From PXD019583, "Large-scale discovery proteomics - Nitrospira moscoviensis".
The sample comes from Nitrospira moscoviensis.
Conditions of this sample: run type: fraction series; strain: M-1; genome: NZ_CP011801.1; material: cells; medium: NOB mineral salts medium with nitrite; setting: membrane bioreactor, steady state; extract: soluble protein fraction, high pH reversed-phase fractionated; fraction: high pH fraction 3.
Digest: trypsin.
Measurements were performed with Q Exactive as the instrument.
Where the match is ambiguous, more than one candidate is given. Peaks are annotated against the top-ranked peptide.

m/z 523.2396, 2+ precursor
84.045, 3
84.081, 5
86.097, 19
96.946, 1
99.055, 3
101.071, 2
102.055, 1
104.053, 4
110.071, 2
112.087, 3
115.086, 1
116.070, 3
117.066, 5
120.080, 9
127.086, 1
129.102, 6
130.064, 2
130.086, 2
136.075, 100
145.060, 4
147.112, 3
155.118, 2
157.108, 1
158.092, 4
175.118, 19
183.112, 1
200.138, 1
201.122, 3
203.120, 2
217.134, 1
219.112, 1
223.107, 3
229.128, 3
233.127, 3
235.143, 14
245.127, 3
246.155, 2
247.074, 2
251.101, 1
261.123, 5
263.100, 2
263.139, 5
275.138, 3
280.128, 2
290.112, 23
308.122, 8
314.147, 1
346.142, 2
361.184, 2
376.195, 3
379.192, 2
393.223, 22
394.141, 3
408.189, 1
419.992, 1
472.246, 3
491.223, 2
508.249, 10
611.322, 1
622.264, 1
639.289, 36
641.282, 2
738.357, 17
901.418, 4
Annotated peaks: imm Y = 136.08, y5 = 639.29, b3-H2O = 290.11, y3 = 393.22, y1 = 175.12, y6 = 738.36, internal YV-CO = 235.14, y4 = 508.25, imm F = 120.08, b3 = 308.12, a2 = 117.07, internal YV = 263.14, imm M = 104.05, y1-NH3 = 158.09, b2 = 145.06, y7 = 901.42, internal SY-CO = 223.11, y2-NH3 = 229.13, y3-NH3 = 376.20, imm R-NH3 = 112.09, internal MDF = 394.14, y2 = 246.16, internal DF = 263.10, a3 = 280.13, y4-NH3 = 491.22, internal VMD = 346.14, internal MD = 247.07, internal SY = 251.10, y1-H2O = 157.11, internal FA = 219.11, y5-NH3 = 622.26
Best candidate: GSYVMDFAR
How sure: very high
Modifications: none; Elemental formula: C46H68N12O14S; Matched intensity: 78%; Organism: Nitrospira moscoviensis; Measured neutral mass: 1044.465 Da; Order not shown by the fragments: G1-S2